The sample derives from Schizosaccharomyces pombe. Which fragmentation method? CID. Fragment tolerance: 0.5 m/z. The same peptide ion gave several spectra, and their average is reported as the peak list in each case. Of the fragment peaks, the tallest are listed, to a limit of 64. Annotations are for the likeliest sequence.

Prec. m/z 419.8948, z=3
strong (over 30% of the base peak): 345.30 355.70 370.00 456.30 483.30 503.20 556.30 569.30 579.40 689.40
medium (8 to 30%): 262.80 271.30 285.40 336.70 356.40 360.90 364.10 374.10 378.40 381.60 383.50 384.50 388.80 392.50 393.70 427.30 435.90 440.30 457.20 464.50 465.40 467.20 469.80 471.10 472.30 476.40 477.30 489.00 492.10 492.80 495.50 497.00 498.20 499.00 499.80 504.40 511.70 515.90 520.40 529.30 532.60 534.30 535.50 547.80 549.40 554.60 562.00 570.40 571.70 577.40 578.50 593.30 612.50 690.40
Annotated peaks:
m/z 503.20: y4
m/z 456.30: b4
m/z 569.30: b5
m/z 689.40: y5
m/z 345.30: y5^2
m/z 556.30: b9^2
m/z 378.40: b6^2
m/z 690.40: y5 M+1
m/z 457.20: b4 M+1
m/z 570.40: b5 M+1
m/z 504.40: y4 M+1
m/z 285.40: b5^2
m/z 435.90: b7^2
m/z 271.30: b2
Plausible peptides:
  RNANIWDLQK (95%)
Monoisotopic mass: 1256.6626 Da; Share of listed intensity explained: 44%; Cleavages seen: 6 of 9; Species: Schizosaccharomyces pombe